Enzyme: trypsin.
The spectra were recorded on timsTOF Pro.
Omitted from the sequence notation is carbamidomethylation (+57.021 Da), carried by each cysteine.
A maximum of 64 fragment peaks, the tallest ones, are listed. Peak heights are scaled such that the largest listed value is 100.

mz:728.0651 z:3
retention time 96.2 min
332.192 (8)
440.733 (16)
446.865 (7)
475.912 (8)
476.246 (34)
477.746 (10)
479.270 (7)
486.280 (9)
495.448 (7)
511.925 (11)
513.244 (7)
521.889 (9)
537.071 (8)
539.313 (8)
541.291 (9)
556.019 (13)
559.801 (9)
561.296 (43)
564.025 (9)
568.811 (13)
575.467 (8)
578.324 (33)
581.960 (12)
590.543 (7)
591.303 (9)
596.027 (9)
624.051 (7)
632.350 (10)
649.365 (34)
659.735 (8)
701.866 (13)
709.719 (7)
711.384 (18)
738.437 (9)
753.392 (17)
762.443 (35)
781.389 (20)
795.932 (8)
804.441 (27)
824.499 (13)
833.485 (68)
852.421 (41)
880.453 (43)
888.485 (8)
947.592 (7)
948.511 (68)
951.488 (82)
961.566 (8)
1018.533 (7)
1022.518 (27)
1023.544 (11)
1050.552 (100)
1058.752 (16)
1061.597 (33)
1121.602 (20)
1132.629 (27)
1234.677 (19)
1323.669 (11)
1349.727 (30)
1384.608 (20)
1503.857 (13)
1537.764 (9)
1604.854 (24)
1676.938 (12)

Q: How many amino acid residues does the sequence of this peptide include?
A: A total of 21 residues.

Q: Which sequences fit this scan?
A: YGYKPTAVAVAIDALAVFANK
Match confidence: confident, 99%

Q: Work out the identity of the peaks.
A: 332.192 (y3+) | 440.733 (b8++) | 476.246 (b9++) | 479.270 (y4+) | 539.313 (internal PTAVAV) | 561.296 (b11++) | 578.324 (y5+) | 591.303 (b5-H2O+) | 632.350 (y6-NH3+) | 649.365 (y6+) | 701.866 (b14-H2O++) | 753.392 (a7+) | 762.443 (y7+) | 781.389 (b7+) | 833.485 (y8+) | 880.453 (b8+) | 948.511 (y9+) | 951.488 (b9+) | 1018.533 (b20++) | 1050.552 (b10+) | 1061.597 (y10+) | 1121.602 (b11+) | 1132.629 (y11+) | 1234.677 (b12+) | 1349.727 (b13+) | 1604.854 (b16+)

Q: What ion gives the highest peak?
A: Assignment for m/z 1050.552: b10+, i.e. the first 10 residues (YGYKPTAVAV), charge 1+.

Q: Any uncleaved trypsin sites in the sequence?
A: Missed sites: 0.